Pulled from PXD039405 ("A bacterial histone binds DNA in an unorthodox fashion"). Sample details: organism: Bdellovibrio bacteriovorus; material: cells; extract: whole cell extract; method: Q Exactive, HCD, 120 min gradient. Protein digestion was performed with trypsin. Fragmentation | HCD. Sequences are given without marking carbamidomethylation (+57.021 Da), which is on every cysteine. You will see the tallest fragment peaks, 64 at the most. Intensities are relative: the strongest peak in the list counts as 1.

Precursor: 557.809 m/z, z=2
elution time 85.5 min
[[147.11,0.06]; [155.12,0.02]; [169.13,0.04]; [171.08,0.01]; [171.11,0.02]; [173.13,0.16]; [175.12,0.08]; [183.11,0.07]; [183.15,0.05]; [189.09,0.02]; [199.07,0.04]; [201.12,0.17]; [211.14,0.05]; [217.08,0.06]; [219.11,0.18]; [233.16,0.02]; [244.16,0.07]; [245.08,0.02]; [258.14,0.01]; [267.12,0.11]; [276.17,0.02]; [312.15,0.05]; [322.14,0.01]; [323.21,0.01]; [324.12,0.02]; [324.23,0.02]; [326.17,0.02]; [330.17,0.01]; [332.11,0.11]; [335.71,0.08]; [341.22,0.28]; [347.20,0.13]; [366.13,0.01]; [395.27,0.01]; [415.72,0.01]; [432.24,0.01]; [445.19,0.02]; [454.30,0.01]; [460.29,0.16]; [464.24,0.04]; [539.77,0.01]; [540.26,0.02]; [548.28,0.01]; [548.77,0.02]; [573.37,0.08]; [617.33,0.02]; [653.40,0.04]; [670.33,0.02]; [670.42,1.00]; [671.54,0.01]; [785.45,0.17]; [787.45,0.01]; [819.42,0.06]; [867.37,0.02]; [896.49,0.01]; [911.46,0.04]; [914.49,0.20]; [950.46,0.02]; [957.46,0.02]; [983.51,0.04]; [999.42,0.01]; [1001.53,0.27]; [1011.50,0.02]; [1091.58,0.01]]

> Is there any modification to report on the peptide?
No, nothing to report.

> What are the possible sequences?
LSEDPLLATR (confidence 99%)

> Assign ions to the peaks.
173.13 -> a2 | 175.12 -> y1 | 183.11 -> b2-H2O | 183.15 -> int PL-CO | 189.09 -> int SE-CO | 199.07 -> int SE-H2O | 201.12 -> b2 | 211.14 -> int PL | 217.08 -> int SE | 245.08 -> int ED | 276.17 -> y2 | 312.15 -> b3-H2O | 324.23 -> int PLL | 326.17 -> int DPL | 330.17 -> b3 | 332.11 -> int SED | 335.71 -> y6^2+ | 347.20 -> y3 | 395.27 -> int PLLA | 445.19 -> b4 | 460.29 -> y4 | 573.37 -> y5 | 653.40 -> y6-NH3 | 670.42 -> y6 | 785.45 -> y7 | 896.49 -> y8-H2O | 914.49 -> y8 | 983.51 -> y9-H2O | 1001.53 -> y9
Probably mixed in: YMDYSLPPK (2+, m/z 557.27): 147.11 -> y1 | 244.16 -> y2 | 341.22 -> y3 | 454.30 -> y4 | 819.42 -> y7 | 950.46 -> y8